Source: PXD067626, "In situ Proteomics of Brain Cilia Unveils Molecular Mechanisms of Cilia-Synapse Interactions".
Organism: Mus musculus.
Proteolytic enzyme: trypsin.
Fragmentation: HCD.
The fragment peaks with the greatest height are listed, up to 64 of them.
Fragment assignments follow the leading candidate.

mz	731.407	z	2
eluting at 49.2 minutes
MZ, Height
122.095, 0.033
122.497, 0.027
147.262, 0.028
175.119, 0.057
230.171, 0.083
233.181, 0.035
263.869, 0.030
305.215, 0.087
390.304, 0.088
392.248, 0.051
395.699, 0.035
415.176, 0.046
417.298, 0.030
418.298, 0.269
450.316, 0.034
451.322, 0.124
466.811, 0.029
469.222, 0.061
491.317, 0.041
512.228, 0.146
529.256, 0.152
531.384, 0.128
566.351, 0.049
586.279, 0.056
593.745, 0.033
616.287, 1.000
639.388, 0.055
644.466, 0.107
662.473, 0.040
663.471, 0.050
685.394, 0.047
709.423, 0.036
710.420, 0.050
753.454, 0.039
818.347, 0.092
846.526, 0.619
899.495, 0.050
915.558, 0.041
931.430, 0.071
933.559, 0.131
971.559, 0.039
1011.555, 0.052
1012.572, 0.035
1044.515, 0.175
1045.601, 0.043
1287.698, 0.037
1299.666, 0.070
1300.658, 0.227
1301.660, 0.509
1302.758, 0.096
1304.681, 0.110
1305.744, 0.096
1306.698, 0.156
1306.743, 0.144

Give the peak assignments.
175.119	y1+
529.256	y4+
616.287	y5+
818.347	y7+
931.430	y8+
1044.515	y9+
418.298	b1+
531.384	b2+
644.466	b3+
846.526	b5+
933.559	b6+
1287.698	b9+
415.176	y3-NH3+
512.228	y4-NH3+
390.304	a1+
305.215	intact tag

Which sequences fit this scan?
1. (+304.21)-LLLSDSPPC(+57.02)R (99%)

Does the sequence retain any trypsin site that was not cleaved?
None present.

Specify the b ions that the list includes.
b1, b2, b3, b5, b6 and b9.